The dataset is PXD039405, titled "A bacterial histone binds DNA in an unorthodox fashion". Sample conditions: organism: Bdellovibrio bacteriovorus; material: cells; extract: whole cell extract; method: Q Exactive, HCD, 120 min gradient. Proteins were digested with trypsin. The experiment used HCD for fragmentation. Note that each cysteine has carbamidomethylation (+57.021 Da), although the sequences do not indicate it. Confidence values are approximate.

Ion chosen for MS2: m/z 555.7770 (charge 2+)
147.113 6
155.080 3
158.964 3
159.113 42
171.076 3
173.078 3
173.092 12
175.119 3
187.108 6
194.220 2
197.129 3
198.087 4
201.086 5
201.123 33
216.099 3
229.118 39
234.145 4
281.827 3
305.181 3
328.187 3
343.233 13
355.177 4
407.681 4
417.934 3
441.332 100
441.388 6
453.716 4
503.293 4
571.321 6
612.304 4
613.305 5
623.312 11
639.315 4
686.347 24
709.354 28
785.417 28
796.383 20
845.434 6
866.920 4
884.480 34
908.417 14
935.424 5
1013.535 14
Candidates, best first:
- SVQSPSGYASK: secure
Calculated mass: 1109.5353 Da | Matched intensity: 23% | Cleavages seen: 7 of 10 | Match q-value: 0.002 | From protein: Putative lipoprotein (Bd0296, Q6MR05) | Location: 207-217 | Species: Bdellovibrio bacteriovorus | Precursor neutral mass: 1109.539 Da
What each peak is:
y1 147.11
y2 234.15
y3 305.18
y6 612.30
y7 709.35
y7²⁺ 355.18
y8 796.38
b2 187.11
y9-H2O²⁺ 453.72
a2 159.11